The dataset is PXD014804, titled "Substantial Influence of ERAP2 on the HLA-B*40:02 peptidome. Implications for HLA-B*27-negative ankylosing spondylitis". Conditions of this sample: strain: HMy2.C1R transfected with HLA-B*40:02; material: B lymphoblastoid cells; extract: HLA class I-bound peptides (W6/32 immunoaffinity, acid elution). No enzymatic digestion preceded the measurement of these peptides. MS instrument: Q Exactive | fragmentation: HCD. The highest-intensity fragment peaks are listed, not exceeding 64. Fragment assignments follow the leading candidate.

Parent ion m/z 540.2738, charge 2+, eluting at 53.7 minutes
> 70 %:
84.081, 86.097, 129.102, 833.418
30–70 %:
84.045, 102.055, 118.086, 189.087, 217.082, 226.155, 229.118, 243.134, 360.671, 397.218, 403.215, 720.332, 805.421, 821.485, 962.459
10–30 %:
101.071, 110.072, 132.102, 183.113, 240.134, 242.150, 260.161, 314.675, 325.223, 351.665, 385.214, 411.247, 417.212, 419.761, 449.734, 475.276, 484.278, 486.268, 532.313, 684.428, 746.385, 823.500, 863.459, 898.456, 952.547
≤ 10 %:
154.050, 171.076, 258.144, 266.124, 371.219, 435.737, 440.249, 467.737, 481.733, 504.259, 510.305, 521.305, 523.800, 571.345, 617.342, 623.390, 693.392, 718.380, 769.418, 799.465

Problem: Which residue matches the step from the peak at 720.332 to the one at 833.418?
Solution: The residue matching the gap of 113.086 is leucine or isoleucine (L/I), residue mass 113.084.

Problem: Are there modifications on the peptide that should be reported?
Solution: Yes, it carries oxidation on M6.

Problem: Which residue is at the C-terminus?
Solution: V, valine.

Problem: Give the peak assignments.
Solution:
y_1 118.086
y_7 863.459
b_2 217.082
b_4 486.268
b_6 720.332
b_6²⁺ 360.671
b_7 833.418
b_7²⁺ 417.212
b_8 962.459
b_8²⁺ 481.733
y_2-H2O 229.118
y_7-CH4SO 799.465
b_6-H2O²⁺ 351.665
b_7-CH4SO 769.418
b_8-CH4SO 898.456
a_2 189.087
a_7 805.421
int. LRSM(ox) 504.259
imm(E-H2O) 84.045
imm(L/I) 86.097
imm(E) 102.055

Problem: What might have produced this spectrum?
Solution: SELRSM(ox)LEV
Probability correct: 0.99